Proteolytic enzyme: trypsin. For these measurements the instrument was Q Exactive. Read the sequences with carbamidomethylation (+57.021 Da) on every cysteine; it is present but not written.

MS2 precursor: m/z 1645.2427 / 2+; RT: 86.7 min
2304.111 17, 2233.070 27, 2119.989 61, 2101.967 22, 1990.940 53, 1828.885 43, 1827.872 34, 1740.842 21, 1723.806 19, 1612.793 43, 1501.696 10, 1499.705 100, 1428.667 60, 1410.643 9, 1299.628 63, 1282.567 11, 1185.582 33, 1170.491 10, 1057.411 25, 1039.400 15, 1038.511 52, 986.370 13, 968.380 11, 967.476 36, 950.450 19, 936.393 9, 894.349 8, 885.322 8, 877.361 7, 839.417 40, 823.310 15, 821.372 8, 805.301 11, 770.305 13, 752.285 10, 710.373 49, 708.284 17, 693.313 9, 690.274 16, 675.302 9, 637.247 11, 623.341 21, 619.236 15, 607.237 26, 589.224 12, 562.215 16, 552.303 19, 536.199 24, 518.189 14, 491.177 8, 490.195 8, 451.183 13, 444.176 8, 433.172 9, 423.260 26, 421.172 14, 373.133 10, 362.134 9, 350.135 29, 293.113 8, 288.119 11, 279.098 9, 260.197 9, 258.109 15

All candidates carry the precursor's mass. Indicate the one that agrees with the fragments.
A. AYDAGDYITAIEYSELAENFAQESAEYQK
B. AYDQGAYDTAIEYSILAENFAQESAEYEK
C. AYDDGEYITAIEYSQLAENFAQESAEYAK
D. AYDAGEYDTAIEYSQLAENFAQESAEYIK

Selected: D, AYDAGEYDTAIEYSQLAENFAQESAEYIK. The b and y ions that match come to 2 for A, 2 for B, 1 for C and 27 for D.

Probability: 99%
Annotation: 258.109 [int(QE)]; 260.197 [y2]; 279.098 [int(YD)]; 288.119 [int(DTA)]; 293.113 [int(EY)]; 350.135 [b3]; 373.133 [int(DAGE)]; 421.172 [b4]; 423.260 [y3]; 451.183 [int(YDTA)]; 552.303 [y4]; 589.224 [b6-H2O]; 607.237 [b6]; 623.341 [y5]; 710.373 [y6]; 752.285 [b7-H2O]; 770.305 [b7]; 839.417 [y7]; 885.322 [b8]; 950.450 [y8-NH3]; 967.476 [y8]; 986.370 [b9]; 1038.511 [y9]; 1039.400 [b10-H2O]; 1057.411 [b10]; 1170.491 [b11]; 1185.582 [y10]; 1299.628 [y11]; 1428.667 [y12]; 1499.705 [y13]; 1612.793 [y14]; 1723.806 [y15-NH3]; 1740.842 [y15]; 1827.872 [y16]; 1828.885 [y16 M+1]; 1990.940 [y17]; 2101.967 [y18-H2O]; 2119.989 [y18]; 2233.070 [y19]; 2304.111 [y20]